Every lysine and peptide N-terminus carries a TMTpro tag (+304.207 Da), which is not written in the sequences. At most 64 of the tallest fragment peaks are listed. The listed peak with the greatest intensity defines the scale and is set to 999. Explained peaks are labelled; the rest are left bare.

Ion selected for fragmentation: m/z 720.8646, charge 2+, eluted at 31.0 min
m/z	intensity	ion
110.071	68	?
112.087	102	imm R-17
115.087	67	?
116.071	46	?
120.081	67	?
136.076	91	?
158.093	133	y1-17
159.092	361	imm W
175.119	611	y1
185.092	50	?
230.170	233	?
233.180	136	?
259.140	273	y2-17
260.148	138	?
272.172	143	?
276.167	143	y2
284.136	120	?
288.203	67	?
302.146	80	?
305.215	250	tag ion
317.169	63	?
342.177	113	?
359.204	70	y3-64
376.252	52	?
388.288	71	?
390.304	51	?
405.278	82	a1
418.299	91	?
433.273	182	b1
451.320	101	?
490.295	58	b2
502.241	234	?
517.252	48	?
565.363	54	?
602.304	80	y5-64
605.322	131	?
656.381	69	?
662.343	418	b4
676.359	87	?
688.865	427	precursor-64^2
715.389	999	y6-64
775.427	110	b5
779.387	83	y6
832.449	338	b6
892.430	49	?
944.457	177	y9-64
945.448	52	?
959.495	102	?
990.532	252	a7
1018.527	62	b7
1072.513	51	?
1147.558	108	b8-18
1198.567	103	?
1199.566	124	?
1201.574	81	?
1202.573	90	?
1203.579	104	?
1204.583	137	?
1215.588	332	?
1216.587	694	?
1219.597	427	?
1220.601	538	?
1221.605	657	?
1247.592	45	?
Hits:
1) QGGDLGWM(+15.99)TR (0.99)
Mods: oxidation on M8 | Elemental formula: C55[13C]7H98N16[15N]2O19S | Theoretical neutral mass: 1439.7152 Da | Mass error: -0.4 ppm | Intensity explained: 47% | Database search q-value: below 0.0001 | Protein: Peptidyl-prolyl cis-trans isomerase NIMA-interacting 4 (PIN4, Q9Y237) | Measured neutral mass: 1439.715 Da

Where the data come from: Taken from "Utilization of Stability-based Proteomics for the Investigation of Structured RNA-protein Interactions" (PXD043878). Sample origin: Homo sapiens. The sample: strain: LNCaP; material: nuclear lysate. Digested with trypsin. Acquired on Orbitrap Exploris 480 with HCD.